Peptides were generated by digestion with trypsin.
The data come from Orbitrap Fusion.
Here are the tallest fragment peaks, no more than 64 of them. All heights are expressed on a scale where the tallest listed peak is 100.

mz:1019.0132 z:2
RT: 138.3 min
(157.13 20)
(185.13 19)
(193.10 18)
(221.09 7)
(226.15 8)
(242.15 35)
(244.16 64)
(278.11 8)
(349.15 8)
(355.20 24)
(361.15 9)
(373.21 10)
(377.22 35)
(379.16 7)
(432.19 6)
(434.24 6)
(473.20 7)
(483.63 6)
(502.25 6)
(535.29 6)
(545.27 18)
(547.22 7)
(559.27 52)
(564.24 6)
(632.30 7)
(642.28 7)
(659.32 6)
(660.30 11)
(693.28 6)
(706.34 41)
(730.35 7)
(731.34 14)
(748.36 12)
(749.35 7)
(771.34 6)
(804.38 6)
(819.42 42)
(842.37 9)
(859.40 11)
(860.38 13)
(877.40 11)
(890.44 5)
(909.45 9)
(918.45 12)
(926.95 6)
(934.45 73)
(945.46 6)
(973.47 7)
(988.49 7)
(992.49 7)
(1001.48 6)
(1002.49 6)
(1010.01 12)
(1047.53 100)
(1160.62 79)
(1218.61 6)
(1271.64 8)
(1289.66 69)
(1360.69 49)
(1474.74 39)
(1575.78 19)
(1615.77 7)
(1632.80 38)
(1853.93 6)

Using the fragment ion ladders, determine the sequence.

The precursor's neutral mass is 2036.012 Da, given m/z 1019.0132 and charge 2+.

Start at 19.018 (water plus a proton) and follow the y series from the C-terminus:
y2 244.16: +225.14 = maybe K + P; order not shown
y3 373.21: +129.05 = E
y4 502.25: +129.04 = E
y5 559.27: +57.02 = G
y6 706.34: +147.07 = F
y7 819.42: +113.08 = L/I
y8 934.45: +115.03 = D
y9 1047.53: +113.08 = L/I
y10 1160.62: +113.09 = L/I
y11 1289.66: +129.04 = E
y12 1360.69: +71.03 = A
y13 1474.74: +114.05 = N
y14 1575.78: +101.04 = T
y15 1632.80: +57.02 = G
Spacing between the final y ion and MH+: 404.22 = residues left unassigned

Beginning at a proton (1.007), read the b ions from the N-terminus:
b2 185.13: +184.12 = maybe A + L/I; order not shown
b3 242.15: +57.02 = G
b? 748.36: +506.21 = residues left unassigned
b? 877.40: +129.04 = E

The complement of y 1632.80 lies 163.08 from b 242.15: Y

What the steps support is [184.12 Da]GYGTNAELLDLFGEE[225.14 Da]; they leave the rest open. Any L could be I.

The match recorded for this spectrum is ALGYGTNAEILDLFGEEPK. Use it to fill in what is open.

184.12: AL, 184.121 by calculation
225.14: PK, 225.148 by calculation
The peptide's calculated mass is 2036.010 Da.

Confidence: 99%
Fragment assignments: 1047.53 -> y9, 1160.62 -> y10, 934.45 -> y8, 1289.66 -> y11, 244.16 -> y2, 559.27 -> y5, 1360.69 -> y12, 819.42 -> y7, 706.34 -> y6, 1474.74 -> y13, 1632.80 -> y15, 242.15 -> b3, 355.20 -> y3-H2O, 157.13 -> a2, 1575.78 -> y14, 185.13 -> b2, 193.10 -> int(GY-CO), 545.27 -> b6-H2O, 731.34 -> b8-NH3, 860.38 -> b9-NH3, 748.36 -> b8, 1010.01 -> parent-H2O 2+, 877.40 -> b9, 859.40 -> b9-H2O, 660.30 -> b7-NH3, 373.21 -> y3, 226.15 -> y2-H2O, 1271.64 -> y11-H2O, 278.11 -> int(GYG), 1615.77 -> y15-NH3, 730.35 -> b8-H2O, 221.09 -> int(GY), 379.16 -> int(GYGT), 502.25 -> y4, 926.95 -> y17 2+